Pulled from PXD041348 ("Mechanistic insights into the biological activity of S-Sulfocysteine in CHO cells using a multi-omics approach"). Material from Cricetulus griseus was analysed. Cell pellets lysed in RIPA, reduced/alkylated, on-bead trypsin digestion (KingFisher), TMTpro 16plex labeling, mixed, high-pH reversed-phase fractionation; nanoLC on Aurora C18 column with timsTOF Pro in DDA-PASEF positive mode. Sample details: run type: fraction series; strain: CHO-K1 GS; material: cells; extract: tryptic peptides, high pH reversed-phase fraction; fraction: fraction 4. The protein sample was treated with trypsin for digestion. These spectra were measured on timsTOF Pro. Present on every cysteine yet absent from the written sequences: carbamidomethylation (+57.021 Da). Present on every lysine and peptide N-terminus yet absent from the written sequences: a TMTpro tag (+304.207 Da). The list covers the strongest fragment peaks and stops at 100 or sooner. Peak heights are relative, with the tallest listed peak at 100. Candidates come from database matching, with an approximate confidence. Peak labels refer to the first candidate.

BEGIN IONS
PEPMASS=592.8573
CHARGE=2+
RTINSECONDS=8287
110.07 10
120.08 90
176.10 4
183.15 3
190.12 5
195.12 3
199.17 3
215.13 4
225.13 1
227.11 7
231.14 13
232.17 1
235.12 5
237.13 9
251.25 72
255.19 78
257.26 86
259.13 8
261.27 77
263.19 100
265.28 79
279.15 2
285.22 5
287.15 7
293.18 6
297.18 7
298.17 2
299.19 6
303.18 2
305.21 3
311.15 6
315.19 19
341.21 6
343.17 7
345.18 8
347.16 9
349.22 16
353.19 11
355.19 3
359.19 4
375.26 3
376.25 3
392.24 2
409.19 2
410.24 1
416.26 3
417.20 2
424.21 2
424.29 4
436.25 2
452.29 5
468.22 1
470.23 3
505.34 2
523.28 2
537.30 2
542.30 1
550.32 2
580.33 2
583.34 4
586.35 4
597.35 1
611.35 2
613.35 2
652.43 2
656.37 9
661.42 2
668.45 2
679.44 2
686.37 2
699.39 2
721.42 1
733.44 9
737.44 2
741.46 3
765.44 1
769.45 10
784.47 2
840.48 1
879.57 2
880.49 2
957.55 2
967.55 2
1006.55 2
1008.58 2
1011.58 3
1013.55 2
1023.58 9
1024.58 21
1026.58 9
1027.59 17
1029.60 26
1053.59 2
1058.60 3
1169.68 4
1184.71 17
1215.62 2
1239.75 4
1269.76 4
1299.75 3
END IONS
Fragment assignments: 120.08 immonium F | 303.18 y3+ | 416.26 y4+ | 424.29 a1+ | 452.29 b1+ | 656.37 b3+ | 733.44 y7+ | 741.46 a4+ | 769.45 b4+ | 1184.71 prec+
Likeliest peptide: FFGLLAGR
Certainty: probable
Monoisotopic mass: 1183.7038 Da; Error: -3.2 ppm; Bonds covered: 4 of 7; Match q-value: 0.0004; Protein: Pre-mRNA-splicing factor CWC22 homolog (Cwc22, A0A8C2MGD7); Measured neutral mass: 1183.700 Da; Order not fixed by the main ion series: F2-G3, A6-R8